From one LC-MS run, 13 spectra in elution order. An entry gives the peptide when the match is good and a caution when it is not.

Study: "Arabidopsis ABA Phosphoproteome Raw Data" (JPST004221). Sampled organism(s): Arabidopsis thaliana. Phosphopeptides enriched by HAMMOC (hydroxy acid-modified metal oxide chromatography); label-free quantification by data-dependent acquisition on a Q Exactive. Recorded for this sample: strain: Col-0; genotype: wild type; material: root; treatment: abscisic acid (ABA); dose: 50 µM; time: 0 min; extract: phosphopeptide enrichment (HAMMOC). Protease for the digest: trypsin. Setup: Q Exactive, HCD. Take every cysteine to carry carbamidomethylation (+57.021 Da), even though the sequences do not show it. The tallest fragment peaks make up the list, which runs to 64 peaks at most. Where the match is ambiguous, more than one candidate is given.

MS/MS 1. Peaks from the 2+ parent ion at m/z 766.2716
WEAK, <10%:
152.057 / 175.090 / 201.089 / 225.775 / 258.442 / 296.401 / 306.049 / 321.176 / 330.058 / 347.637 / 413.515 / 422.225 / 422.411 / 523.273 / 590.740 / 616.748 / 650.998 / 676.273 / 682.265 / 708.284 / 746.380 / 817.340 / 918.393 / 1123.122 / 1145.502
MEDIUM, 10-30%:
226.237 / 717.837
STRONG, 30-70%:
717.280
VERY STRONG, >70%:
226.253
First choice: AMS[Phospho]DETM[Oxidation]M[Oxidation]TTSSK [probable]
Modified residues: phosphorylation on S3, oxidation on M7 and oxidation on M8; Cleavages seen: 5 of 12
Peak assignments:
321.176 → y3
422.225 → y4
523.273 → y5
817.340 → y7
918.393 → y8
175.090 → a2
717.280 → parent-H3PO4^2

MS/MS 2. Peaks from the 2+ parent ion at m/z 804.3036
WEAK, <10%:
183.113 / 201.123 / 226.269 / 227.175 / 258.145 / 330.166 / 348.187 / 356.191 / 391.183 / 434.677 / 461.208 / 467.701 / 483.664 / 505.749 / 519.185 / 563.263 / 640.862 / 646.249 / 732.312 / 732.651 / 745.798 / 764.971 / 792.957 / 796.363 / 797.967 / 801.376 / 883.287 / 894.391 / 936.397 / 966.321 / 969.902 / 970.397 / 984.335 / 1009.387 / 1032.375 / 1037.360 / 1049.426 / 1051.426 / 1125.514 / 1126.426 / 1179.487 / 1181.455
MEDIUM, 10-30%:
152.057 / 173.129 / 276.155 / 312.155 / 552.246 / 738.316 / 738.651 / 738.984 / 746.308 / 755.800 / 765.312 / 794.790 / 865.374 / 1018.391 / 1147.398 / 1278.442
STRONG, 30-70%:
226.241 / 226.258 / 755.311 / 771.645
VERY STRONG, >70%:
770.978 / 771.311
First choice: VTEMDS[Phospho]PSEGM[Oxidation]SNK [secure]
Modified residues: phosphorylation on S6 and oxidation on M11; Cleavages seen: 7 of 13
Peak assignments:
348.187 → y3
552.246 → y5
865.374 → y8
1032.375 → y9
1147.398 → y10
1278.442 → y11
201.123 → b2
330.166 → b3
461.208 → b4
801.376 → y8-CH4SO
467.701 → y9-H3PO4^2
1049.426 → y10-H3PO4
183.113 → b2-H2O
312.155 → b3-H2O
173.129 → a2
755.311 → parent-H3PO4^2

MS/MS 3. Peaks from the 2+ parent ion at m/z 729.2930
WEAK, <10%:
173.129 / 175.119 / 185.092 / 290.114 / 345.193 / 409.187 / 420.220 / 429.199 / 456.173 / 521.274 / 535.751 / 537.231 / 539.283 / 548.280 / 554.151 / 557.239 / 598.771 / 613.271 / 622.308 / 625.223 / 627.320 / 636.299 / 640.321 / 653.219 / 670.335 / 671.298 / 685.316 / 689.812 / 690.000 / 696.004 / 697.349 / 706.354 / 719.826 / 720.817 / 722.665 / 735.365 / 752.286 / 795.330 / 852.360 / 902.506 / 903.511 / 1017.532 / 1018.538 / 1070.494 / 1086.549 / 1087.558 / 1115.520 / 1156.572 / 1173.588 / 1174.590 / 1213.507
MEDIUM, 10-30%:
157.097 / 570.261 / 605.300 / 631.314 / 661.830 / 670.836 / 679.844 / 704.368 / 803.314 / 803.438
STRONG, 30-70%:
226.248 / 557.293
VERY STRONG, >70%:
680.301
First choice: YGS[Phospho]FKGT[Phospho]PPSEK [secure]
Modified residues: phosphorylation on S3 and phosphorylation on T7; Cleavages seen: 3 of 11
Peak assignments:
557.293 → y5
795.330 → y7
1070.494 → y9
535.751 → y9^2
539.283 → y5-H2O
640.321 → y6-H3PO4
697.349 → y7-H3PO4
570.261 → y10-H3PO4^2
598.771 → y11-H3PO4^2
290.114 → b3-H3PO4
622.308 → b6-H3PO4
803.314 → b7-H3PO4
1213.507 → b11-H3PO4
680.301 → parent-H3PO4^2

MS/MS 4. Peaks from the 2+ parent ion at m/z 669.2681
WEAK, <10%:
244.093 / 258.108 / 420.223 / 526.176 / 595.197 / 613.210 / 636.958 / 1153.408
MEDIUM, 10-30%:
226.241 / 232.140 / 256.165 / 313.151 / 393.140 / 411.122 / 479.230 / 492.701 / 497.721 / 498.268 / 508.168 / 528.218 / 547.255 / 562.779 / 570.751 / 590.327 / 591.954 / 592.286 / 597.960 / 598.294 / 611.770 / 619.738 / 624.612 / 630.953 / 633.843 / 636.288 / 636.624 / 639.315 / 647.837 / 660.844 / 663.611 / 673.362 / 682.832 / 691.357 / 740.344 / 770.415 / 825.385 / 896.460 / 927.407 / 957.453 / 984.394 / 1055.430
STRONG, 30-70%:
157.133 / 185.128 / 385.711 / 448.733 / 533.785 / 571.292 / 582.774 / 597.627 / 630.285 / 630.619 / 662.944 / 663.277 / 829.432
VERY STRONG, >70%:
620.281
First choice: ALAS[Phospho]FRSNPT[Phospho]N [uncertain]; else ALASFRS[Phospho]NPT[Phospho]N [uncertain]
Species: Arabidopsis thaliana
Peak assignments for the first candidate:
1153.408 → y9
185.128 → b2
256.165 → b3
927.407 → b8
313.151 → y3-H3PO4
984.394 → y8-H3PO4
492.701 → y8-H3PO4^2
1055.430 → y9-H3PO4
528.218 → y9-H3PO4^2
829.432 → b8-H3PO4
157.133 → a2
620.281 → parent-H3PO4^2

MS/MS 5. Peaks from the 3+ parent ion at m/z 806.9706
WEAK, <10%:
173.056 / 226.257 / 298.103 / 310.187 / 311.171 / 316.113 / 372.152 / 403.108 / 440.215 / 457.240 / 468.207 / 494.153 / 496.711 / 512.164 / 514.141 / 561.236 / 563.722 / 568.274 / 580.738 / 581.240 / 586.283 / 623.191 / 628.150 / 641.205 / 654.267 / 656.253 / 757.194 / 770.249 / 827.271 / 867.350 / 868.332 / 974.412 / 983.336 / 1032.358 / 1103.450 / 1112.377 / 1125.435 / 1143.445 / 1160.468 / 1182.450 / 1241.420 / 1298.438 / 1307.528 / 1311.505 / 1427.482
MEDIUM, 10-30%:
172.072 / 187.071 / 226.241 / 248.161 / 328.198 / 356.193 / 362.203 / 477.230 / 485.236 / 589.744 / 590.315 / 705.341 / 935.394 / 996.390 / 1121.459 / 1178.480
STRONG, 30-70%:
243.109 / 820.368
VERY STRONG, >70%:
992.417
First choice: GNAIETS[Phospho]DDEEGEGDDDLDNTK [secure]
Modified residues: phosphorylation on S7; Cleavages seen: 17 of 21
Peak assignments:
248.161 → y2
362.203 → y3
477.230 → y4
590.315 → y5
705.341 → y6
820.368 → y7
935.394 → y8
992.417 → y9
496.711 → y9^2
1121.459 → y10
561.236 → y10^2
1178.480 → y11
589.744 → y11^2
1307.528 → y12
654.267 → y12^2
1032.358 → y18^2
172.072 → b2
243.109 → b3
356.193 → b4
485.236 → b5
586.283 → b6
983.336 → b9
1112.377 → b10
1241.420 → b11
1298.438 → b12
1427.482 → b13
974.412 → y9-H2O
1103.450 → y10-H2O
1160.468 → y11-H2O
580.738 → y11-H2O^2
868.332 → y16-H3PO4^2
568.274 → b6-H2O
1143.445 → b11-H3PO4
328.198 → a4
457.240 → a5
173.056 → internal-GD
187.071 → internal-EG
298.103 → internal-EEG-H2O
316.113 → internal-EEG
403.108 → internal-GDDD
581.240 → y11-H2O^2 iso1

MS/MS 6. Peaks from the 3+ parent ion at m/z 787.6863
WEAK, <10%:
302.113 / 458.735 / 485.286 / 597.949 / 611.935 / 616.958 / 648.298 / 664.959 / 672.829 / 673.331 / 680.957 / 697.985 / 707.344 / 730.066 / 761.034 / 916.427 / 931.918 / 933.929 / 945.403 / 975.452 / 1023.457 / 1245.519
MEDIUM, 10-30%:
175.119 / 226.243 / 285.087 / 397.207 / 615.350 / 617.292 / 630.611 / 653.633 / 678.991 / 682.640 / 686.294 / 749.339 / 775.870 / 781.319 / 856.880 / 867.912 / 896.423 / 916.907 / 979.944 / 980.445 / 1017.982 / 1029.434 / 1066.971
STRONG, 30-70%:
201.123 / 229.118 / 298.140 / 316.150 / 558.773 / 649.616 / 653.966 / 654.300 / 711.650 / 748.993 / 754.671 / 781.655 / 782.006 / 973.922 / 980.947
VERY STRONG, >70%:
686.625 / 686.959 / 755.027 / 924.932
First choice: DLSVGGPSHS[Phospho]LDAENEREVNR [probable]
Modified residues: phosphorylation on S10; Cleavages seen: 10 of 20
Peak assignments:
175.119 → y1
458.735 → y7^2
558.773 → y9^2
672.829 → y11^2
916.907 → y15^2
945.403 → y16^2
973.922 → y17^2
1023.457 → y18^2
682.640 → y18^3
1066.971 → y19^2
711.650 → y19^3
749.339 → y20^3
229.118 → b2
316.150 → b3
1245.519 → b12
707.344 → y12-H3PO4^2
775.870 → y13-H3PO4^2
867.912 → y15-H3PO4^2
896.423 → y16-H3PO4^2
924.932 → y17-H3PO4^2
1017.982 → y19-H3PO4^2
298.140 → b3-H2O
397.207 → b4-H2O
201.123 → a2
755.027 → parent-H3PO4^3
782.006 → parent-NH3^3
673.331 → y11^2 iso1

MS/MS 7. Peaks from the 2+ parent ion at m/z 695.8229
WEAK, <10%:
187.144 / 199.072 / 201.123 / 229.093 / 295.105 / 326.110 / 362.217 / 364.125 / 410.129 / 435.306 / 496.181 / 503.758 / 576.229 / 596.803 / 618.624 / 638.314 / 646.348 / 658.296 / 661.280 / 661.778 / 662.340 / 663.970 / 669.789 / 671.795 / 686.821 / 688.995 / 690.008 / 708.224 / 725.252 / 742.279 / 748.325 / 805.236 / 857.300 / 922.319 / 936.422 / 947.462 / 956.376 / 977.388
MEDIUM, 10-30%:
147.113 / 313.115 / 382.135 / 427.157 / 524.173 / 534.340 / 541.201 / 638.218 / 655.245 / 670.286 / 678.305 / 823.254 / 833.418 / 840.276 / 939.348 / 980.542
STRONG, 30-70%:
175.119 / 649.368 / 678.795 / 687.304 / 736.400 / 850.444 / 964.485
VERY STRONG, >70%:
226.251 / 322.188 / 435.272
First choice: [Gln->pyro-Glu]-QSNNNNSDVIFR [secure]
Modified residues: cyclisation to pyroglutamate on the N-terminus; Cleavages seen: 10 of 11
Peak assignments:
175.119 → y1
322.188 → y2
435.272 → y3
534.340 → y4
649.368 → y5
736.400 → y6
850.444 → y7
964.485 → y8
199.072 → b2
313.115 → b3
427.157 → b4
541.201 → b5
655.245 → b6
742.279 → b7
857.300 → b8
956.376 → b9
833.418 → y7-NH3
947.462 → y8-NH3
295.105 → b3-H2O
410.129 → b4-NH3
524.173 → b5-NH3
638.218 → b6-NH3
725.252 → b7-NH3
840.276 → b8-NH3
939.348 → b9-NH3
686.821 → parent-H2O^2
687.304 → parent-NH3^2
229.093 → internal-NN

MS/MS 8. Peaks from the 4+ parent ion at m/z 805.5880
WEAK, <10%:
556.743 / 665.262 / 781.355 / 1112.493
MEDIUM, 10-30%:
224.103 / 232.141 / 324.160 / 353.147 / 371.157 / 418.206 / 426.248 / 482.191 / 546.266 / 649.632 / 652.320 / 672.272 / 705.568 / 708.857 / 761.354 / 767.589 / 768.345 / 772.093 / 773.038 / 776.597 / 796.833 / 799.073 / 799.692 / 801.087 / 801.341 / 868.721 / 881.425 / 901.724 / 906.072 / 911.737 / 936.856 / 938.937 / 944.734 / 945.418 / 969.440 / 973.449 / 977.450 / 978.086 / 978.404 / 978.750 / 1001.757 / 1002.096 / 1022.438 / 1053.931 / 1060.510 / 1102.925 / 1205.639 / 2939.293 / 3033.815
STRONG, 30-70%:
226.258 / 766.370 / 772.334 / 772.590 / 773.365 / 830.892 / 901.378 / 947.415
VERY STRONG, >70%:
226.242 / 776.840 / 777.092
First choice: ESATESM[Oxidation]HSSIS[Phospho]DTEDIDKLGENTQGEGR [favoured]; else ES[Phospho]ATESM[Oxidation]HSSISDTEDIDKLGENTQGEGR [outside chance]; else ESATESM[Oxidation]HSS[Phospho]ISDTEDIDKLGENTQGEGR [outside chance]; else ESATESM[Oxidation]HS[Phospho]SISDTEDIDKLGENTQGEGR [outside chance]
Peak assignments for the first candidate:
232.141 → y2
418.206 → y4
546.266 → y5
324.160 → y6^2
761.354 → y7
947.415 → y9
1060.510 → y10
652.320 → y12^2
708.857 → y13^2
766.370 → y14^2
830.892 → y15^2
881.425 → y16^2
938.937 → y17^2
1022.438 → y18^2
901.378 → y24^3
978.086 → y26^3
1001.757 → y27^3
973.449 → y18-H3PO4^2
371.157 → b4-H2O
1112.493 → b11-CH4SO
801.087 → parent-H2O^4
801.341 → parent-NH3^4
1002.096 → y27^3 iso1

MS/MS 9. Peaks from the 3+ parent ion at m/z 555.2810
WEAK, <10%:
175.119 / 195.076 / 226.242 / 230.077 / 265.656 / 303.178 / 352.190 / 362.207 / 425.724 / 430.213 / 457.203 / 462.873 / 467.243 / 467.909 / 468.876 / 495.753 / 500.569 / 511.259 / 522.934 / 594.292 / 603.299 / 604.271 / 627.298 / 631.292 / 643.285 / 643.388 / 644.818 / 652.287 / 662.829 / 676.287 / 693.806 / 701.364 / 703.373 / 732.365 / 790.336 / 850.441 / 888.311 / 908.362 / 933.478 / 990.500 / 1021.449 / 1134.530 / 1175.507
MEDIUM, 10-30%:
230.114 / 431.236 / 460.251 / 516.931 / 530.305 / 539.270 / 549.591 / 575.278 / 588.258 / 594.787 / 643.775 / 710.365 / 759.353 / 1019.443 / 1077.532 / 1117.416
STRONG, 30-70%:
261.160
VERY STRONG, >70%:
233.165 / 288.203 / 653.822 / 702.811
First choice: DNEEYKEIIVQAGR [probable]
Modified residues: none; Cleavages seen: 7 of 13
Peak assignments:
175.119 → y1
303.178 → y3
431.236 → y4
530.305 → y5
265.656 → y5^2
643.388 → y6
230.077 → b2
908.362 → b7
1021.449 → b8
1134.530 → b9

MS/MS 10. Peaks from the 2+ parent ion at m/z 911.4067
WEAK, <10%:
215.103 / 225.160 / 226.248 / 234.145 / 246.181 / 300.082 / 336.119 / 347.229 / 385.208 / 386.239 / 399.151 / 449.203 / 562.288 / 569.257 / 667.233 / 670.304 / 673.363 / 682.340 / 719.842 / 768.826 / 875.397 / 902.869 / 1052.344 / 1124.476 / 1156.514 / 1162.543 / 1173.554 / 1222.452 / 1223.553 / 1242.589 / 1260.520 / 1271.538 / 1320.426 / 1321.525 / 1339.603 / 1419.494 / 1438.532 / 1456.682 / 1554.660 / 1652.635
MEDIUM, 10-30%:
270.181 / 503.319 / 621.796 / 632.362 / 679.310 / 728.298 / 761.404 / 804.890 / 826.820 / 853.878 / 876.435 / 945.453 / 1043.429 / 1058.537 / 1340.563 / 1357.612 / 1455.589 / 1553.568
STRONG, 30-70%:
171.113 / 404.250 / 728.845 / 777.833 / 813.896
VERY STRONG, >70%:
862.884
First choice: DYGLIS[Phospho]TVSSNAGSSQR [uncertain]; else DYGLISTVS[Phospho]SNAGSSQR [outside chance]; else DYGLISTVSSNAGSS[Phospho]QR [outside chance]; else DYGLISTVSSNAGS[Phospho]SQR [outside chance]
Peak assignments for the first candidate:
1260.520 → y12
336.119 → b3
449.203 → b4
562.288 → b5
875.397 → y9-H2O
1162.543 → y12-H3PO4

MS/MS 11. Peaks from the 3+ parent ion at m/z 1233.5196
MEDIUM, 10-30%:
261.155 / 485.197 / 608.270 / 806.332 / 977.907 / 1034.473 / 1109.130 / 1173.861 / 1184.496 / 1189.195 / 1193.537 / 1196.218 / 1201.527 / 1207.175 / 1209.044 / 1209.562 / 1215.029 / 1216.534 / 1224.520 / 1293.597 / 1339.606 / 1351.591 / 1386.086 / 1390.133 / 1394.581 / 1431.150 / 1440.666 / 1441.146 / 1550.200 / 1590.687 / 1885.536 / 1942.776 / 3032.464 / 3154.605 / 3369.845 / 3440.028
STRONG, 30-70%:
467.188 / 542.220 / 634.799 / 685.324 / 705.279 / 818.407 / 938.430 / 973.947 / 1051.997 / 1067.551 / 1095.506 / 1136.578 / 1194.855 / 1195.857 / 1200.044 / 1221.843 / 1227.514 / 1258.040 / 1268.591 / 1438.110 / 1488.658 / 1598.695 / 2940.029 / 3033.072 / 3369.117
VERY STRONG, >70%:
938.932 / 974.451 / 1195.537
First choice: ESGTQGYTSSWS[Phospho]SASGVANTYQTPHSEPIAM[Oxidation]ENK [uncertain]; else ESGTQGYTSSWSS[Phospho]ASGVANTYQTPHSEPIAM[Oxidation]ENK [uncertain]
Peak assignments for the first candidate:
261.155 → y2
608.270 → y5
818.407 → y7
1034.473 → y9
1268.591 → y11
634.799 → y11^2
685.324 → y12^2
938.430 → y16^2
973.947 → y17^2
1051.997 → y19^2
1095.506 → y20^2
1258.040 → y23^2
1394.581 → y25^2
1438.110 → y26^2
1598.695 → y29^2
1184.496 → b11
1209.044 → y23-H3PO4^2
1386.086 → y25-NH3^2
485.197 → b5-H2O
542.220 → b6-H2O
705.279 → b7-H2O
806.332 → b8-H2O
1227.514 → parent-H2O^3
938.932 → y16^2 iso1
974.451 → y17^2 iso1

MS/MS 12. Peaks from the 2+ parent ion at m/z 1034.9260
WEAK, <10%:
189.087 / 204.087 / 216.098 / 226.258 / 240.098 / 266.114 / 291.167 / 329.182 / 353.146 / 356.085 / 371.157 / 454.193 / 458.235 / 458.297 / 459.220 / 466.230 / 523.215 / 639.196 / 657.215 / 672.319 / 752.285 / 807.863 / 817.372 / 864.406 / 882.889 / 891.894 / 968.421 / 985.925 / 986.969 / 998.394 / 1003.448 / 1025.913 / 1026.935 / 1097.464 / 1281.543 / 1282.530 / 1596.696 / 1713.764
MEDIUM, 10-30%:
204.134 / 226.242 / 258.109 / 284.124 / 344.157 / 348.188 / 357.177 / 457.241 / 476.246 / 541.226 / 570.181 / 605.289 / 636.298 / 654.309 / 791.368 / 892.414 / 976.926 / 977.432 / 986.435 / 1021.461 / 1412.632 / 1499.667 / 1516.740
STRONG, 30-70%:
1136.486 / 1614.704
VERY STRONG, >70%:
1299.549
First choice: TSS[Phospho]VDSIYDETWEQGSGK [probable]
Modified residues: phosphorylation on S3; Cleavages seen: 15 of 17
Peak assignments:
204.134 → y2
291.167 → y3
348.188 → y4
476.246 → y5
605.289 → y6
791.368 → y7
892.414 → y8
1021.461 → y9
1136.486 → y10
1299.549 → y11
1412.632 → y12
1499.667 → y13
1614.704 → y14
1713.764 → y15
189.087 → b2
356.085 → b3
570.181 → b5
657.215 → b6
458.235 → y5-H2O
459.220 → y5-NH3
1003.448 → y9-H2O
1281.543 → y11-H2O
1282.530 → y11-NH3
1596.696 → y14-H2O
891.894 → y16-H3PO4^2
258.109 → b3-H3PO4
357.177 → b4-H3PO4
672.319 → b7-H3PO4
752.285 → b7-H2O
1025.913 → parent-H2O^2

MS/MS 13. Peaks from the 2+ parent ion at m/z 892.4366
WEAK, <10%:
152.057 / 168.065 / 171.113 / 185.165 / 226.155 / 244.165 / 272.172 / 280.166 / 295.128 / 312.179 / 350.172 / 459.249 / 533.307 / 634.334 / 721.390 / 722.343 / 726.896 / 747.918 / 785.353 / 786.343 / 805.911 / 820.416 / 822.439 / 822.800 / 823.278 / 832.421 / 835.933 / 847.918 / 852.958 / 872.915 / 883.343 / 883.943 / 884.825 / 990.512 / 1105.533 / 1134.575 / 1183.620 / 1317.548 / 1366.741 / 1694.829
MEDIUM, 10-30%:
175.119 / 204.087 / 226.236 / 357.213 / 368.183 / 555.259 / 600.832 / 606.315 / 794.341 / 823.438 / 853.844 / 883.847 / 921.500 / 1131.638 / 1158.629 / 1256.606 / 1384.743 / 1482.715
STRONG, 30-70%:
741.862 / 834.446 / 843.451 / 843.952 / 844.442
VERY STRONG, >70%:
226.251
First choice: [Acetyl]-MKPSS[Phospho]PISLTSSSIAR [probable]
Modified residues: acetylation on the N-terminus and phosphorylation on S5; Cleavages seen: 7 of 15
Peak assignments:
175.119 → y1
533.307 → y5
721.390 → y7
921.500 → y9
1131.638 → y11
1482.715 → y14
741.862 → y14^2
805.911 → y15^2
600.832 → y12-H3PO4^2
1384.743 → y14-H3PO4
555.259 → b5-H3PO4
843.451 → parent-H3PO4^2
843.952 → parent-H3PO4^2 iso1